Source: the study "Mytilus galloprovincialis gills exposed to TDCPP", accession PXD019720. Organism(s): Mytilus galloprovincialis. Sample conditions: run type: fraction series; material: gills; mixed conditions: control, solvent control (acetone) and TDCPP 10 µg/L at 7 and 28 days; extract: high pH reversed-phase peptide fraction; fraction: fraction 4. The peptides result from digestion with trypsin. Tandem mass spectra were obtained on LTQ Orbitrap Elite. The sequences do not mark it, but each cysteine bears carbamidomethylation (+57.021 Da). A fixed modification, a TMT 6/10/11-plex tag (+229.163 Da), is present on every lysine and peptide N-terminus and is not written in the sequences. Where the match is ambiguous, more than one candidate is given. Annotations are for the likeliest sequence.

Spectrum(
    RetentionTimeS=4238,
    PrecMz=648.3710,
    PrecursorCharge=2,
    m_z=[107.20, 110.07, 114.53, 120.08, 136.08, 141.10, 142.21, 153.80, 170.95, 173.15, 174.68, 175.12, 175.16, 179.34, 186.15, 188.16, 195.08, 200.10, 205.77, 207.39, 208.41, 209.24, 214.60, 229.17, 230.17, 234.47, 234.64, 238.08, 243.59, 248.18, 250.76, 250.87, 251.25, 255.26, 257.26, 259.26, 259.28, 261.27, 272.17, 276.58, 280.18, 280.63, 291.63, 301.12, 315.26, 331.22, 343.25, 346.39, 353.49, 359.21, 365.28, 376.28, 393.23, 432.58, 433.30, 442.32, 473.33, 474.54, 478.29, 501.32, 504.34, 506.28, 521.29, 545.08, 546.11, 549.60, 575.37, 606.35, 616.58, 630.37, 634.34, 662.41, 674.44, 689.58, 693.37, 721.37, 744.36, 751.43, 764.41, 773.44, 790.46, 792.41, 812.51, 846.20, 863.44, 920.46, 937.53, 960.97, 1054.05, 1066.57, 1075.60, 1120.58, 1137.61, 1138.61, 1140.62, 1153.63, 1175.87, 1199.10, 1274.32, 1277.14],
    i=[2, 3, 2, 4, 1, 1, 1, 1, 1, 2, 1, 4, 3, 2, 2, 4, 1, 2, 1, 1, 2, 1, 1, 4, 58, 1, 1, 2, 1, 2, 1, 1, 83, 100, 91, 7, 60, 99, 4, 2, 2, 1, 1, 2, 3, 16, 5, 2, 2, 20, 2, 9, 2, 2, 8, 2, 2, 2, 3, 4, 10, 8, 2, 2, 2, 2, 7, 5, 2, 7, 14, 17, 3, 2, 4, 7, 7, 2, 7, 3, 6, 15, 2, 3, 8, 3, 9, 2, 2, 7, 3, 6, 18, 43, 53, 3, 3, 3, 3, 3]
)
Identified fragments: 376.28 is y1; 433.30 is y2; 504.34 is y3; 575.37 is y4; 662.41 is y5; 790.46 is y6; 937.53 is y7; 359.21 is b1; 506.28 is b2; 634.34 is b3; 721.37 is b4; 792.41 is b5; 863.44 is b6; 773.44 is y6-NH3; 331.22 is a1; 478.29 is a2; 606.35 is a3; 693.37 is a4; 764.41 is a5; 120.08 is Imm-F; 230.17 is whole tag
Sequence: EFQSAAGK
ID confidence: almost certain
Modifications: only the fixed ones; Molecular formula: C52[13C]8H96N12[15N]2O17; Calculated monoisotopic mass: 1294.7287 Da; Explained intensity: 25%; Source protein: Sterol carrier protein 2 (MGAL_10B089767, A0A8B6FV39); Position in protein: 530-537; Taxon: Mytilus galloprovincialis